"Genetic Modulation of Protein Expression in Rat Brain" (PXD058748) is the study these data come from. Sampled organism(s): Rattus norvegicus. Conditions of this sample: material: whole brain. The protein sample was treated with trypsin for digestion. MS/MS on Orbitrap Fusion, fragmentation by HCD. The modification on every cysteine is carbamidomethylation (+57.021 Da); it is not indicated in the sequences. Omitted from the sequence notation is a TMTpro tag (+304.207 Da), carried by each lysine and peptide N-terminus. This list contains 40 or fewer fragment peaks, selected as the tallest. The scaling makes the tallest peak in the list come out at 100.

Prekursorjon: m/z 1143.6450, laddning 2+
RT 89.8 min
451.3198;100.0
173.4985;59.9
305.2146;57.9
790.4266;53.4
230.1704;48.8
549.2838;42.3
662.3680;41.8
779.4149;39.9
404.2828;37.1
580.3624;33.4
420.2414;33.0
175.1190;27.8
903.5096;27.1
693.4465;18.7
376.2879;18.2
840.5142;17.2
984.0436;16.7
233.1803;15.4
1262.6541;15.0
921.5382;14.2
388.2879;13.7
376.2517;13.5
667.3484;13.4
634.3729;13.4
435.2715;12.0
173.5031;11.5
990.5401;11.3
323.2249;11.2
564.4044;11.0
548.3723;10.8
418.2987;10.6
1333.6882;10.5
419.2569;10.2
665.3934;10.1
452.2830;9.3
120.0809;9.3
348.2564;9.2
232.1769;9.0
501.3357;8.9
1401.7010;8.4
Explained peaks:
451.32: y1 +K
580.36: y2 +E
693.45: y3 +I
840.51: y4 +F
420.24: b1 +D
549.28: b2 +E
662.37: b3 +I
790.43: b4 +Q
903.51: b5 +I
990.54: b6 +S
1262.65: b9 +TGN
1333.69: b10 +A
634.37: a3
120.08: imm. F
305.21: cleaved tag
Putative peptide: DEIQISTGNALFIEK
Probability correct: 99%
Molecular formula: C90[13C]14H170N20[15N]4O32
Calculated monoisotopic mass: 2285.2764 Da
Precursor mass error: -0.4 ppm
Explained intensity: 52%
Cleavages seen: 12 of 14
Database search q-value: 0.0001
Neutral mass: 2285.275 Da
Order not shown by the fragments: T7-N9